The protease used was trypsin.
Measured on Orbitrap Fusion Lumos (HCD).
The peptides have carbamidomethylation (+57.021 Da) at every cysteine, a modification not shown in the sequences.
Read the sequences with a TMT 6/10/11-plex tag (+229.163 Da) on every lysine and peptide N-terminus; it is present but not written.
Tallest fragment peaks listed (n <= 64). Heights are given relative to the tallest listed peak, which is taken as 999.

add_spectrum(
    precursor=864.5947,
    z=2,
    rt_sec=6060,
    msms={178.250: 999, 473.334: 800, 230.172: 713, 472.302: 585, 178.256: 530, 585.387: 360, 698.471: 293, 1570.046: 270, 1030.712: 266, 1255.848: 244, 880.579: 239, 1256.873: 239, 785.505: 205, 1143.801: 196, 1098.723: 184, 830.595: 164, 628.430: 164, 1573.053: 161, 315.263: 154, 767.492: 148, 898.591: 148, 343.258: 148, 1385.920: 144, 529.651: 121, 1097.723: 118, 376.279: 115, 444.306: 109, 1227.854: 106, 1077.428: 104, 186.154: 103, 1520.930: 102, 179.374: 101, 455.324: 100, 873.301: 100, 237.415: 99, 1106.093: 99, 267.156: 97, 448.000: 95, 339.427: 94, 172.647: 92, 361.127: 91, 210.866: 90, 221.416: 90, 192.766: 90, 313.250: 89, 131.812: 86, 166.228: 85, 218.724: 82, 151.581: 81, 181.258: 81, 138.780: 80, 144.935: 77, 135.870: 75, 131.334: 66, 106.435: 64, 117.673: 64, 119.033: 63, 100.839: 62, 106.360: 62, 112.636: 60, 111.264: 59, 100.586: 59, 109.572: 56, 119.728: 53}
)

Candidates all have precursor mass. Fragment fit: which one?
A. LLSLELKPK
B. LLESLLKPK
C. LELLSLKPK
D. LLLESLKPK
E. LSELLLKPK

C, peptide LELLSLKPK. Matched b and y ions stand at 9 for A, 11 for B, 15 for C, 11 for D and 9 for E.

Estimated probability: 99%
Fragment ions: 376.279 is y1, 473.334 is y2, 830.595 is y3, 1030.712 is y5, 1143.801 is y6, 1256.873 is y7, 1385.920 is y8, 343.258 is b1, 472.302 is b2, 585.387 is b3, 698.471 is b4, 785.505 is b5, 898.591 is b6, 1255.848 is b7, 628.430 is b7++, 455.324 is y2-H2O, 767.492 is b5-H2O, 880.579 is b6-H2O, 315.263 is a1, 444.306 is a2, 1227.854 is a7, 230.172 is tag ion